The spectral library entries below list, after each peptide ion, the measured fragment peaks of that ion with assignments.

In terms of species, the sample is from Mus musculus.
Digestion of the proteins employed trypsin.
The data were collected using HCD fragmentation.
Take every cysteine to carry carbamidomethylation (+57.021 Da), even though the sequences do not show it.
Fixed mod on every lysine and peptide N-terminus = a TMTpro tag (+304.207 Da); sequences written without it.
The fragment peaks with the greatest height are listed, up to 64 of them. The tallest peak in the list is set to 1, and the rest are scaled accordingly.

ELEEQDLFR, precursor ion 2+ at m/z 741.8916
120.081 <0.057> <imm F> / 158.092 <0.034> <y1-NH3+> / 175.119 <0.188> <y1+> / 178.167 <0.016> / 184.133 <0.017> / 202.144 <0.033> / 202.217 <0.043> / 230.170 <0.072> /
232.177 <0.022> / 233.165 <0.026> / 233.181 <0.028> / 243.134 <0.017> / 244.093 <0.026> / 299.061 <0.026> / 305.161 <0.078> <y2-NH3+> / 305.214 <0.085> <cleaved tag> /
322.187 <0.068> <y2+> / 355.126 <0.015> / 357.177 <0.015> <internal-QDL> / 403.217 <0.015> / 406.263 <0.034> <a1+> / 418.246 <0.021> <y3-NH3+> / 434.257 <0.120> <b1+> / 435.272 <0.459> <y3+> /
451.320 <0.082> / 475.319 <0.020> / 524.761 <0.040> / 533.271 <0.028> <y4-NH3+> / 535.134 <0.016> / 544.490 <0.015> / 547.342 <0.064> <b2+> / 548.372 <0.018> /
550.300 <0.030> <y4+> / 588.403 <0.024> / 621.424 <0.017> / 648.388 <0.025> <a3+> / 676.385 <0.154> <b3+> / 678.358 <0.124> <y5+> / 681.411 <0.018> / 701.850 <0.016> /
732.887 <0.045> <precursor-H2O++> / 777.432 <0.019> <a4+> / 805.426 <0.090> <b4+> / 807.401 <0.108> <y6+> / 810.191 <0.016> / 893.395 <0.021> / 933.489 <0.035> <b5+> / 936.443 <0.050> <y7+> /
1048.512 <0.237> <b6+> / 1161.597 <0.045> <b7+> / 1250.607 <0.030> / 1253.617 <0.066> / 1304.616 <0.042> / 1305.618 <0.091> / 1308.671 <0.016> <b8+> / 1309.645 <0.025> /
1310.637 <0.156> / 1321.641 <0.258> / 1321.765 <0.021> / 1322.642 <0.718> / 1326.669 <0.016> / 1327.661 <1.000> / 1351.642 <0.050> / 1356.659 <0.089>
Certainty: near certain

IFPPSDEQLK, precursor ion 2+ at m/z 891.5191
120.542 <0.044> / 121.258 <0.040> / 121.712 <0.041> / 135.893 <0.041> / 137.558 <0.045> / 148.658 <0.042> / 162.958 <0.049> / 164.996 <0.054> /
178.211 <0.066> / 202.107 <0.061> / 202.180 <0.079> / 217.133 <0.060> / 227.341 <0.063> / 230.170 <0.069> / 232.177 <0.088> / 232.917 <0.056> /
266.429 <0.058> / 305.215 <0.309> <cleaved tag> / 388.287 <0.066> / 390.304 <0.343> <a1+> / 418.299 <0.969> <b1+> / 451.320 <0.500> <y1+> / 462.103 <0.063> / 468.713 <0.066> /
537.371 <0.120> <a2+> / 543.244 <0.081> / 564.404 <0.123> <y2+> / 565.367 <0.871> <b2+> / 586.265 <0.067> / 609.339 <0.326> <y8++> / 631.927 <0.072> / 654.273 <0.090> <internal-PPSDEQ> /
671.372 <0.064> / 682.419 <0.108> / 685.418 <0.103> / 687.829 <0.059> / 692.464 <0.078> <y3+> / 694.050 <0.056> / 700.430 <0.113> / 767.361 <0.113> /
776.451 <0.063> / 799.441 <0.080> / 803.493 <0.076> <y4-H2O+> / 821.507 <0.216> <y4+> / 828.494 <0.073> <b5-H2O+> / 961.533 <0.124> <b6+> / 1023.564 <0.074> <y6+> / 1056.537 <0.089> /
1057.536 <0.126> / 1062.556 <0.068> / 1120.620 <0.248> <y7+> / 1217.672 <1.000> <y8+> / 1218.642 <0.100> <b8+> / 1332.379 <0.069> / 1364.740 <0.349> <y9+> / 1474.196 <0.072> /
1516.039 <0.089> / 1620.894 <0.219> / 1626.912 <0.167> / 1627.916 <0.202> / 1673.153 <0.067>
Certainty: near certain